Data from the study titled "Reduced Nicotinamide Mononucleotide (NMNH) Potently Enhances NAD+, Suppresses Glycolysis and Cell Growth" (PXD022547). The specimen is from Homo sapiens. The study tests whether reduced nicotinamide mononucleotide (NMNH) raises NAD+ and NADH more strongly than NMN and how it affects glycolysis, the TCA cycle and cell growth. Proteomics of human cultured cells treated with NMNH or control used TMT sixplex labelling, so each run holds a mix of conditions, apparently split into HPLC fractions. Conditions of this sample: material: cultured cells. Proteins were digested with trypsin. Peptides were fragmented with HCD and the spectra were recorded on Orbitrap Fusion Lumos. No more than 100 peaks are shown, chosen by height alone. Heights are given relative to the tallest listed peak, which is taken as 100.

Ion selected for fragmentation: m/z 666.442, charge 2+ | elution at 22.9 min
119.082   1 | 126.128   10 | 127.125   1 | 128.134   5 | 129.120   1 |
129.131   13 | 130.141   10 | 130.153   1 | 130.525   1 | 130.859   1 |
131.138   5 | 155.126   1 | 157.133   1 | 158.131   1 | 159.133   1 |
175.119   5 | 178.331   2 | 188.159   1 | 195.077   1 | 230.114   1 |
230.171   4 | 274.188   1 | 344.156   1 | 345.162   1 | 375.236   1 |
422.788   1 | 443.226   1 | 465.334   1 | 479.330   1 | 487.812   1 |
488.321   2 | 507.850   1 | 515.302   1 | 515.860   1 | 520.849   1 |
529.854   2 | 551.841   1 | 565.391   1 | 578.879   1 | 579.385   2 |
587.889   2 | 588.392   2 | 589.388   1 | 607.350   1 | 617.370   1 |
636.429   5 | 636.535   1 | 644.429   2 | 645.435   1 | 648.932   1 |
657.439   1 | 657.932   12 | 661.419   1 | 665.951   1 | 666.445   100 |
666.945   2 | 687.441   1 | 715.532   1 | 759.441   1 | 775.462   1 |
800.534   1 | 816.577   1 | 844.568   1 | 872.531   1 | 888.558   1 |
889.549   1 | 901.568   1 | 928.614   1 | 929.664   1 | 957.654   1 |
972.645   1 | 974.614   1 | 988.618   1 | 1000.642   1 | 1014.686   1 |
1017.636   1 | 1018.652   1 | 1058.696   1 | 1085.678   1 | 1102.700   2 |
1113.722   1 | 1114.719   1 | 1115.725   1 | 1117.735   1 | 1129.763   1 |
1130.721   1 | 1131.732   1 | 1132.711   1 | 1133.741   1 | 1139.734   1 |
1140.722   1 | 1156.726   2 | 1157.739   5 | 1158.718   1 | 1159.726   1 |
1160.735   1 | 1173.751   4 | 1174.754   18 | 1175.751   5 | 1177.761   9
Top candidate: K[+229.1629]K[+229.1629]EITVR (weak, 50%); alternatively [+229.1629]-KK[+229.1629]EITVR (very weak, 20%); alternatively something else (very weak, 30%)
Fragment ions (first sequence):
- tag reporter, 126.128
- tag reporter, 127.125
- tag reporter, 128.134
- tag reporter, 129.131
- tag reporter, 130.141
- tag reporter, 131.138
- y1, 175.119
- tag ion, 230.171
- y2, 274.188
- y3, 375.236
- b4++, 479.330
- y6++, 487.812
- y4, 488.321
- b5-H2O++, 520.849
- b5++, 529.854
- b6++, 579.385
- y5, 617.370
- precursor-H2O++, 657.439
- precursor-NH3++, 657.932
- precursor++, 666.445
- precursor++ M+1, 666.945
- b2, 715.532
- a3, 816.577
- b3, 844.568
- a4, 929.664
- b4, 957.654
- y6, 974.614
- b5, 1058.696